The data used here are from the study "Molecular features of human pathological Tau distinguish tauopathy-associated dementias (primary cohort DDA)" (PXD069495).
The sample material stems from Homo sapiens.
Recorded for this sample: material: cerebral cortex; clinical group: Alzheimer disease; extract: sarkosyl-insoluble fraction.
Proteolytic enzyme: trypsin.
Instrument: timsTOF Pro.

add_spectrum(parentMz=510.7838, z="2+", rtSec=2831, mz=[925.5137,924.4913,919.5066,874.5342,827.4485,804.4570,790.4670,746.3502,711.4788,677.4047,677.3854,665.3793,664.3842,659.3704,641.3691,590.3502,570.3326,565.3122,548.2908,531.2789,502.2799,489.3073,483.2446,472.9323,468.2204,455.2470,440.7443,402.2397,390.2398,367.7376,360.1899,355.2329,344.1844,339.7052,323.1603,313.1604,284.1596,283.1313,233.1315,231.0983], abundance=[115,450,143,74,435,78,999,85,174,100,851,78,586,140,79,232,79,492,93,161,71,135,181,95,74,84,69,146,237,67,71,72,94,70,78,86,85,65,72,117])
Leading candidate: TELSTVKDK
Conf.: confident, 99%
Modified residues: none | Formula: C43H77N11O17 | Matched intensity: 40% | Bond coverage: 6 of 8 | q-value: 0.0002 | Specificity: one end was not made by the enzyme
Annotation: b2 = 231.10, b3 = 344.18, y3 = 390.24, y4 = 489.31, y5 = 590.35, y6-H2O = 659.37, y6 = 677.39, y7 = 790.47, y8 = 919.51